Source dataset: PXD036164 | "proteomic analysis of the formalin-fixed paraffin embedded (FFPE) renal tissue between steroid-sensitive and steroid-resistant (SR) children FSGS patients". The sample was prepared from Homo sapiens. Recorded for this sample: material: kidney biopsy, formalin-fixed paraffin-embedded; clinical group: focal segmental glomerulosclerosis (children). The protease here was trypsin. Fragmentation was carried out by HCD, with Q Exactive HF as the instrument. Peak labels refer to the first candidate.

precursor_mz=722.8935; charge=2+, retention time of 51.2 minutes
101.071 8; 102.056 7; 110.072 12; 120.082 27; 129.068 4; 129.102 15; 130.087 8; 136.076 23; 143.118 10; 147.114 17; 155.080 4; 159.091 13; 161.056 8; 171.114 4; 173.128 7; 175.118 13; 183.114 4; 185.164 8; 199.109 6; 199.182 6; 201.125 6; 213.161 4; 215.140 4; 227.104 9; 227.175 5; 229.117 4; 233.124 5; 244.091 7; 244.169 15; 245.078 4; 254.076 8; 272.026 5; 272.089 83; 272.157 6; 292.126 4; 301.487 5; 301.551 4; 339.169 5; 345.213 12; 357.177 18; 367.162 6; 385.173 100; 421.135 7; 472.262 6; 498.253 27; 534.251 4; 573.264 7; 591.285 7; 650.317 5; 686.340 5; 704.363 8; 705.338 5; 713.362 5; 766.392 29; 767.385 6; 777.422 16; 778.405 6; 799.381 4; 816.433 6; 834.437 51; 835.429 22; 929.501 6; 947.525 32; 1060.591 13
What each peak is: y1 at 147.11, y2 at 244.17, y3 at 345.21, y7 at 777.42, y8 at 834.44, y9 at 947.53, y10 at 1060.59, b2 at 272.09, b3 at 385.17, b4 at 498.25, y1-H2O at 129.10, y1-NH3 at 130.09, y8-H2O at 816.43, y9-H2O at 929.50, b2-H2O at 254.08, b3-H2O at 367.16, a2 at 244.09, a3 at 357.18, int(LG-CO) at 143.12, int(LG) at 171.11, int(PT) at 199.11, int(LL-CO) at 199.18, int(LL) at 227.18, Imm-Q at 101.07, Imm-Y at 136.08
Peptide call: [Formyl]-DQLLLGPTYATPK [good, 85%]
PTMs: formylation on the N-terminus | Chemical formula: C66H105N15O21 | Monoisotopic mass: 1443.7609 Da | Mass error: +8.0 ppm